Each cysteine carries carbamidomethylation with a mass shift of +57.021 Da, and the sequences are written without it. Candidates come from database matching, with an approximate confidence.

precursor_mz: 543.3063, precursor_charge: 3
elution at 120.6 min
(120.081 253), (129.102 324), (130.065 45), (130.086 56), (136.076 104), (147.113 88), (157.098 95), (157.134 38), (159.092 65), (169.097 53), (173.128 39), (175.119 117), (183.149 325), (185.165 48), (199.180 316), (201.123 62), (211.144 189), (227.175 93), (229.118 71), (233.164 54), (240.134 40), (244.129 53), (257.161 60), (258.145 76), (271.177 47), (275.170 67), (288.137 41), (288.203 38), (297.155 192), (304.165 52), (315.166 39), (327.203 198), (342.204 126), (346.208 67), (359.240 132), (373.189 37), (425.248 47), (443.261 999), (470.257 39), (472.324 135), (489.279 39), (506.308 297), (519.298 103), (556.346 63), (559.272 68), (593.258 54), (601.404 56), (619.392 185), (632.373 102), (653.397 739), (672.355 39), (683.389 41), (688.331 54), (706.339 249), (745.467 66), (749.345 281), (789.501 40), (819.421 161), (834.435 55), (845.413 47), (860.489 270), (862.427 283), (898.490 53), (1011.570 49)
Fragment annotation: 120.081 immonium F | 129.102 a1 | 130.086 y1-NH3 | 147.113 y1 | 157.098 b1 | 169.097 int PA | 183.149 int IP-CO | 199.180 int LI-CO | 201.123 int DL-CO | 211.144 int IP | 227.175 int LI | 229.118 int DL | 244.129 int DK | 257.161 y2-H2O | 258.145 y2-NH3 | 275.170 y2 | 297.155 int PAQ | 304.165 b2 | 327.203 y6++ | 342.204 int DLI | 346.208 y3 | 373.189 b3-H2O | 425.248 y4-H2O | 443.261 y4 | 556.346 y5 | 653.397 y6 | 749.345 b6 | 834.435 a7 | 862.427 b7
First choice: (+43.01)-LFSDKDLIPLPAQK
How sure: probable, 90%
Matched intensity: 64%
Cleavages seen: 10 of 13
Precursor neutral mass: 1626.897 Da
Residues whose order the peaks leave open: S3-D6

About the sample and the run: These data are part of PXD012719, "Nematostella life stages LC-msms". Source organism: Nematostella vectensis. The peptides result from digestion with trypsin. MS2 spectra: HCD, acquired on Q Exactive.